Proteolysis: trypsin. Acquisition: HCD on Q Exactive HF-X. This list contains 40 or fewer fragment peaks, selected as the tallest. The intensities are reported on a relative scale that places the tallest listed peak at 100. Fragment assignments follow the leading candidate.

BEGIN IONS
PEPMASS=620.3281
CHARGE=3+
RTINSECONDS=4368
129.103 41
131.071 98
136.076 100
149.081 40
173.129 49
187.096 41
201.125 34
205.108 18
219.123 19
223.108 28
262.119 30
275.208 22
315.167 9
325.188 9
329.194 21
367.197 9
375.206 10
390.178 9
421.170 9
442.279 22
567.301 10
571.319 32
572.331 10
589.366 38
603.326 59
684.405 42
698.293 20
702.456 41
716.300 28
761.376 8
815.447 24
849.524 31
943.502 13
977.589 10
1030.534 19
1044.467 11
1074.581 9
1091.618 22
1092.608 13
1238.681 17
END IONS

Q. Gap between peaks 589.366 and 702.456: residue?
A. Peak-to-peak difference 113.090; matches leucine or isoleucine (L/I), residue mass 113.084.

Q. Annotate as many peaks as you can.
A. 275.21 (y2); 589.37 (y5); 702.46 (y6); 849.52 (y7); 977.59 (y8); 1091.62 (y9); 1238.68 (y10); 201.13 (b2); 129.10 (y1-H2O); 572.33 (y5-NH3); 1074.58 (y9-NH3); 173.13 (a2); 315.17 (internal LSN); 390.18 (internal QFN); 421.17 (internal YEQ); 136.08 (Imm-Y)

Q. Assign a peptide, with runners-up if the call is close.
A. LSYEQFNQFLSNIKK (prob. 99%)

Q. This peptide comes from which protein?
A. At4g15545-like C-terminal domain-containing protein (PF3D7_0914400, Q8I308), residues 197 to 211.